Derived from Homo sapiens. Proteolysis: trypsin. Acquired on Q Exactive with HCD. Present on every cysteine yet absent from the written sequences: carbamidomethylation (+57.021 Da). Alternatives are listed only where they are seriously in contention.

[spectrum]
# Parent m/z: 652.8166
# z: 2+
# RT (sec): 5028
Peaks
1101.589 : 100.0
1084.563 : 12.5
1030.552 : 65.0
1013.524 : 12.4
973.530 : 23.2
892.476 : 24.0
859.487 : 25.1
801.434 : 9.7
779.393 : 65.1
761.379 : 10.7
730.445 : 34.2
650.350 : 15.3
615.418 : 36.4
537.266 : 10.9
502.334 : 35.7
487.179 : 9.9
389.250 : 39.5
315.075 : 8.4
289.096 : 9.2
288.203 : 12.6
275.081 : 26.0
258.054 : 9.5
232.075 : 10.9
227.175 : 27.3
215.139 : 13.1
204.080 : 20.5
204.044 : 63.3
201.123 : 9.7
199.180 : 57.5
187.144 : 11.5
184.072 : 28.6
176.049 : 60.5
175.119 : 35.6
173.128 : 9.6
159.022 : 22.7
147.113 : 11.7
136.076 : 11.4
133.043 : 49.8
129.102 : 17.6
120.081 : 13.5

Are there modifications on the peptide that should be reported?
Yes; carbamylation on the N-terminus.

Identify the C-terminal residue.
Arginine, written R.

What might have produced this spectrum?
{"[+43.0058]-CAGNEDIITLR": "probable"}

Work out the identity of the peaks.
imm. C(cam) 133.043; y1 175.119; a1 176.049; internal IT-CO 187.144; internal II-CO 199.180; b1 204.044; internal IT 215.139; internal II 227.175; b2 275.081; y2 288.203; y3 389.250; y4 502.334; y5 615.418; y6 730.445; y7 859.487; y8 973.530; y9-NH3 1013.524; y9 1030.552; y10-NH3 1084.563; y10 1101.589

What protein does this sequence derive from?
Proliferating cell nuclear antigen (PCNA, P12004), residues 81 to 91.

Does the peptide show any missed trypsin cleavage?
No.

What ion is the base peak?
The peak at m/z 1101.589 comes from y10, that is, the last 10 residues (AGNEDIITLR), charge 1+.